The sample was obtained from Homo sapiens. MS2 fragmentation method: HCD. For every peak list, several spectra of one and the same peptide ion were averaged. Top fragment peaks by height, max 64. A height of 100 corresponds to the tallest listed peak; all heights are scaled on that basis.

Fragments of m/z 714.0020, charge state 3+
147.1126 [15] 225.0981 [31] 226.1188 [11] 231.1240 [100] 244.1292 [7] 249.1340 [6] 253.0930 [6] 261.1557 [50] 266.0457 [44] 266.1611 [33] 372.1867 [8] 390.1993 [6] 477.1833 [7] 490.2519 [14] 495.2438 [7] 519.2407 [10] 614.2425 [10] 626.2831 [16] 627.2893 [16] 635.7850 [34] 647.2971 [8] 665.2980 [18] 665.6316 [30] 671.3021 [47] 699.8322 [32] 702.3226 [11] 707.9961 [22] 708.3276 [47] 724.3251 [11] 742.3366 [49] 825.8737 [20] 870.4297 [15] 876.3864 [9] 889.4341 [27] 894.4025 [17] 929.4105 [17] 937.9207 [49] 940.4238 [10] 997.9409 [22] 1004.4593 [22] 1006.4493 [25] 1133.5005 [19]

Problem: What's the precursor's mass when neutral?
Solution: From (m/z − 1.00728) × 3 we get 2138.984 Da.

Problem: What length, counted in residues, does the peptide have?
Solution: 17 residues in total.

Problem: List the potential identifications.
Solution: KHSHHDKHEDNKQEENK
ID confidence: 99%

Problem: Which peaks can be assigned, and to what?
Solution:
- y1, 147.1126
- internal-HS, 225.0981
- y2-NH3, 244.1292
- b2-NH3, 249.1340
- internal-HD, 253.0930
- y2, 261.1557
- b2, 266.1611
- y3-H2O, 372.1867
- y3, 390.1993
- internal-SHHD, 477.1833
- b4, 490.2519
- b8-H2O^2, 495.2438
- y4, 519.2407
- b10^2, 626.2831
- y10^2, 635.7850
- y5, 647.2971
- y16^3, 671.3021
- y11^2, 699.8322
- parent-H2O^3, 707.9961
- parent-NH3^3, 708.3276
- b6-H2O, 724.3251
- b6, 742.3366
- y13^2, 825.8737
- b7, 870.4297
- y7, 889.4341
- y14^2, 894.4025
- y15-NH3^2, 929.4105
- y15^2, 937.9207
- b15^2, 940.4238
- y16-NH3^2, 997.9409
- y8, 1004.4593
- y16^2, 1006.4493
- y9, 1133.5005